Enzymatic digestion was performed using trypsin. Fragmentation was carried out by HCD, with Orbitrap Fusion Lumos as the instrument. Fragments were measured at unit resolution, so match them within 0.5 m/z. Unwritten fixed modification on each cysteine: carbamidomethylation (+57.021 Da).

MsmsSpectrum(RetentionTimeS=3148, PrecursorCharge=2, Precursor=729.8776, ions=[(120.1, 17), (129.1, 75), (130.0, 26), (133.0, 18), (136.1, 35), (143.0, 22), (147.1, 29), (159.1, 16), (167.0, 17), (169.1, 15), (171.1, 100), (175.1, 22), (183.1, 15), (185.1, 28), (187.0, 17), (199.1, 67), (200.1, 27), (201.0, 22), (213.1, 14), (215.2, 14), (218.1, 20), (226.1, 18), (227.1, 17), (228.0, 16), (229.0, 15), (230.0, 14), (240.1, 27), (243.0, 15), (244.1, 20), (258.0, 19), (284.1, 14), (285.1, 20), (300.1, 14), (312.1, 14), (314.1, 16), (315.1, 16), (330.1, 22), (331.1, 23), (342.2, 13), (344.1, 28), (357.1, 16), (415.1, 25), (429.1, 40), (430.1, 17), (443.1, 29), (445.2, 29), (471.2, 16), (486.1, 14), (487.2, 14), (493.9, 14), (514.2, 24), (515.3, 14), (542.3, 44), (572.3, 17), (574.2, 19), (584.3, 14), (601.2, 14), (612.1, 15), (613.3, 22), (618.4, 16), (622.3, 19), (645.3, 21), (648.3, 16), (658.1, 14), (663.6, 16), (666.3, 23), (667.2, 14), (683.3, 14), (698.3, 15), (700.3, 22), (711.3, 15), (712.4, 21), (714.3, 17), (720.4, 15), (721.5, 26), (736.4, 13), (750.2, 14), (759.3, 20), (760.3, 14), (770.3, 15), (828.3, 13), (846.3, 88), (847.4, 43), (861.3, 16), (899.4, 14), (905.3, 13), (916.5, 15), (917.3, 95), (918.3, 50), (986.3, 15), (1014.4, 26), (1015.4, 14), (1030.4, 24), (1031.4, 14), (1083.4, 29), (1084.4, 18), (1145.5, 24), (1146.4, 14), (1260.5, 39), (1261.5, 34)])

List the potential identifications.
* VVDDLASNAENIAK	secure

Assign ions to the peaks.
{"y1-H2O": 129.1, "y1": 147.1, "a2": 171.1, "b2": 199.1, "y2": 218.1, "b3": 314.1, "y3": 331.1, "b4": 429.1, "y4": 445.2, "a5": 514.2, "b5": 542.3, "y5": 574.2, "b6": 613.3, "y6": 645.3, "b7": 700.3, "y7": 759.3, "y8-H2O": 828.3, "y8": 846.3, "y8 M+1": 847.4, "y9-H2O": 899.4, "y9": 917.3, "y9 M+1": 918.3, "b10": 1014.4, "b10 M+1": 1015.4, "y10": 1030.4, "y10 M+1": 1031.4, "y11": 1145.5, "y11 M+1": 1146.4, "y12": 1260.5, "y12 M+1": 1261.5}

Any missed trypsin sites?
Count: 0.

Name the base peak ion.
At m/z 171.1 the ion is a2, which denotes the first 2 residues (VV), charge 1+, minus CO.

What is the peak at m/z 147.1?
m/z 147.1 is identified as y1, representing the last residue (K), charge 1+.

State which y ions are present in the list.
y1, y2, y3, y4, y5, y6, y7, y8, y9, y10, y11 and y12.